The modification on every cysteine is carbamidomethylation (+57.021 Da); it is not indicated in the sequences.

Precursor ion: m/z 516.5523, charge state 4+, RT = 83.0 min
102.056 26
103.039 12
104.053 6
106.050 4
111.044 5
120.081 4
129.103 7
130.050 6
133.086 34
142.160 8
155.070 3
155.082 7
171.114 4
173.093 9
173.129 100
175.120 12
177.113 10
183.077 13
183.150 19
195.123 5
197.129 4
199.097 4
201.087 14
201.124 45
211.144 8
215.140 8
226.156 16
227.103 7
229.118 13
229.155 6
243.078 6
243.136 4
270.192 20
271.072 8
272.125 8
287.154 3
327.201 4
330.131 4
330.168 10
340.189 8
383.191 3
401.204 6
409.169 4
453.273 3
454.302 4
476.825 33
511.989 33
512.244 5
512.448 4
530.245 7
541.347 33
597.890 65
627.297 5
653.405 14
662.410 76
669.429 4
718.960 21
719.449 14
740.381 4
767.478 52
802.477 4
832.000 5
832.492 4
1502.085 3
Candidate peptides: {"SLEAEPLELEGLIRKPLR": "99%"}
Modifications: none; Molecular formula: C92H159N25O28; Monoisotopic mass: 2062.1786 Da; Mass error: +0.7 ppm; Intensity explained: 76%; Bond coverage: 10 of 17; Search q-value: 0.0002; From protein: S1 motif domain-containing protein (AXG93_4080s1040, A0A176VUZ3); Residues: 213-230; Neutral mass: 2062.180 Da; Residues whose order the peaks leave open: S1-L2, G11-L17
Peak identities:
mz,ion
175.120,y1
476.825,y8^2
541.347,y9^2
597.890,y10^2
662.410,y11^2
718.960,y12^2
767.478,y13^2
511.989,y13^3
832.000,y14^2
201.124,b2
330.168,b3
401.204,b4
530.245,b5
627.297,b6
740.381,b7
270.192,y2-H2O
653.405,y11-H2O^2
383.191,b4-H2O
173.129,a2
171.114,internal-GL
173.093,internal-EA-CO
183.077,internal-EA-H2O
183.150,internal-PL-CO
201.087,internal-EA
211.144,internal-PL
215.140,internal-LE-CO
226.156,internal-KP
227.103,internal-EP
243.136,internal-LE
330.131,internal-EAE
340.189,internal-EPL
453.273,internal-PLEL
102.056,imm E

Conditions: This one is from Marchantia polymorpha. Proteolysis: trypsin. Note that the data were acquired on Q Exactive with HCD fragmentation.